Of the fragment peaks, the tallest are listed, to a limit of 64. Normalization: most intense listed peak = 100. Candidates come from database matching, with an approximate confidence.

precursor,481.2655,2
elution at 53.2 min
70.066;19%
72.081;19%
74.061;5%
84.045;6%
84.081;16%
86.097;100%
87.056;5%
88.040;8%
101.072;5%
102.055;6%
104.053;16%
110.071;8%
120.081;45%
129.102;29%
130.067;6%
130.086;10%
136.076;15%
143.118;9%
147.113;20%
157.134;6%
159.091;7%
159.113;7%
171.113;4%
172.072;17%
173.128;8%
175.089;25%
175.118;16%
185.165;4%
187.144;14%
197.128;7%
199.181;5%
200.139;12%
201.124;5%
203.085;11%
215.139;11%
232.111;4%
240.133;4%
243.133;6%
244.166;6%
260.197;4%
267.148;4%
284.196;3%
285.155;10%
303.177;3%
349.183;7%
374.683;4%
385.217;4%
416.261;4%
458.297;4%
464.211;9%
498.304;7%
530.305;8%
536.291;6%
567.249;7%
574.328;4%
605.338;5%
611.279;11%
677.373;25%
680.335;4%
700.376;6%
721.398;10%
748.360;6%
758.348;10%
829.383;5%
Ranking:
* NGIFNLQR [confident]
Chemical formula: C42H68N14O12
Monoisotopic mass: 960.5141 Da
Mass error: +2.4 ppm
Intensity explained: 36%
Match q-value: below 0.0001
Precursor neutral mass: 960.516 Da
Peak assignments: 86.10 [imm. L/I], 120.08 [imm. F], 677.37 [y5], 172.07 [b2], 175.12 [y1], 285.16 [b3], 530.31 [y4], 84.05 [imm. Q-NH3], 87.06 [a1], 101.07 [imm. Q], 267.15 [b3-H2O], 416.26 [y3], 303.18 [y2]

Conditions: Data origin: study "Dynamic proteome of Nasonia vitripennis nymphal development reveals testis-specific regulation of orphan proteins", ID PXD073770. Biological source: Nasonia vitripennis. Peptides were produced with trypsin as the protease. The mass spectrometer was Q Exactive HF.